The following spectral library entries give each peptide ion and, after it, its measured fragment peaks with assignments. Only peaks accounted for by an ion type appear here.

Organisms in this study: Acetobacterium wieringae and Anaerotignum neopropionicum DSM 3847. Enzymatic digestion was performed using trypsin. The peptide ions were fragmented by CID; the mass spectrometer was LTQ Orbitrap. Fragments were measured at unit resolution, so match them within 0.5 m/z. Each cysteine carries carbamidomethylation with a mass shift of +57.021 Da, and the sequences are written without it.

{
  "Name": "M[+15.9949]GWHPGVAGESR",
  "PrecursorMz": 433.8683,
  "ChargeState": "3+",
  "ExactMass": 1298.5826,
  "ms2": [[262.25, 29, "y2"], [309.88, 8, "y6^2+"], [386.87, 100, "y8^2+"], [391.22, 29, "y3 or b3"], [426.75, 9, "b8^2+"], [448.38, 42, "y4"], [449.40, 5, "y4 iso1"], [519.38, 37, "y5"], [520.35, 12, "y5 iso1"], [528.16, 28, "b4"], [529.27, 9, "b4 iso1"], [548.49, 8, "y10^2+"], [576.99, 24, "y11^2+"], [618.57, 7, "y6"], [772.58, 6, "y8"]]
}
Certainty: 0.99

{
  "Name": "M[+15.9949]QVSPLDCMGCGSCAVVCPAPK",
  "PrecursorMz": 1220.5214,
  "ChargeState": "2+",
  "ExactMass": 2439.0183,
  "ms2": [[375.27, 13, "b3"], [412.31, 18, "y4"], [462.18, 23, "b4"], [554.30, 9, "y5-H2O"], [572.39, 76, "y5"], [573.46, 8, "y5 iso1"], [671.39, 34, "y6"], [769.35, 9, "b7-H2O"], [770.42, 23, "y7"], [787.22, 13, "b7"], [788.38, 8, "b7 iso1"], [841.45, 14, "y8"], [989.87, 90, "y18^2+"], [1001.39, 19, "y9"], [1002.21, 9, "y9 iso1"], [1033.41, 52, "y19^2+"], [1061.42, 7, "b9-NH3"], [1078.41, 37, "b9"], [1079.36, 7, "b9 iso1"], [1083.09, 25, "y20^2+"], [1088.59, 18, "y10"], [1135.63, 12, "b10"], [1145.46, 51, "y11"], [1146.62, 10, "y11 iso1"], [1295.40, 20, "b11"], [1305.64, 31, "y12"], [1362.49, 66, "y13"], [1363.49, 24, "y13 iso1"], [1421.63, 10, "b13-H2O"], [1493.40, 34, "y14"], [1494.56, 23, "y14 iso1"], [1653.70, 85, "y15"], [1654.68, 34, "y15 iso1"], [1670.36, 15, "b15"], [1750.43, 7, "y16-H2O"], [1751.59, 17, "b16-H2O or y16-NH3"], [1768.55, 54, "y16"], [1769.58, 65, "b16"], [1770.61, 12, "b16 iso1"], [1868.53, 100, "b17"], [1869.63, 40, "b17 iso1"], [1960.60, 8, "y18-H2O"], [1978.75, 98, "y18"], [1979.66, 77, "y18 iso1"]]
}
Certainty: 0.99

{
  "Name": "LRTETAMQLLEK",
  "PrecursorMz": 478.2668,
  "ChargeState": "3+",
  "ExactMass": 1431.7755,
  "ms2": [[147.16, 6, "y1"], [258.12, 8, "y2-H2O"], [276.18, 24, "y2"], [301.31, 10, "b5^2+"], [315.67, 22, "y5^2+"], [336.78, 38, "b6^2+"], [381.33, 49, "y6^2+"], [389.35, 33, "y3"], [393.30, 36, "b7-H2O^2+"], [402.16, 48, "b7^2+"], [416.95, 21, "y7^2+"], [457.36, 25, "b8-H2O^2+"], [466.41, 63, "b8^2+"], [500.45, 27, "b4"], [502.37, 52, "y4"], [513.77, 49, "b9-H2O^2+"], [522.85, 35, "b9^2+"], [570.35, 45, "b10-H2O^2+"], [579.41, 42, "b10^2+"], [601.30, 37, "b5"], [613.46, 11, "y5-NH3"], [630.41, 100, "y5"], [631.50, 9, "y5 iso1"], [644.09, 84, "b11^2+"], [672.51, 92, "b6"], [761.44, 87, "y6"], [931.51, 8, "b8"]]
}
Certainty: 0.99

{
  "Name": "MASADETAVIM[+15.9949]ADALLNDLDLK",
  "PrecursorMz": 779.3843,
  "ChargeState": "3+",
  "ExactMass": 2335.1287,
  "ms2": [[260.30, 18, "y2"], [375.17, 31, "y3"], [591.75, 22, "y11-H2O^2+"], [661.66, 10, "b13^2+"], [688.15, 19, "b7-H2O or b14-H2O^2+"], [697.21, 91, "b14^2+"], [717.38, 100, "y6"], [730.80, 21, "y13^2+"], [753.59, 91, "b15^2+"], [801.43, 10, "b16-H2O^2+"], [810.25, 76, "b16^2+"], [830.46, 50, "y7"], [831.44, 9, "y7 iso1"], [858.38, 28, "b17-H2O^2+ or b9-H2O"], [876.22, 43, "b9"], [943.43, 20, "y8"], [971.36, 13, "b10-H2O"], [972.46, 18, "b19-H2O^2+"], [981.18, 65, "b19^2+"], [988.70, 19, "y18^2+"], [989.40, 26, "b10"], [1014.58, 9, "y9"], [1038.73, 18, "b20^2+"], [1067.65, 12, "y20^2+"], [1086.58, 13, "b21-H2O^2+"], [1103.17, 9, "y21^2+"], [1111.60, 34, "y10-H2O"], [1200.63, 11, "y11"], [1393.69, 12, "b14"]]
}
Certainty: 0.99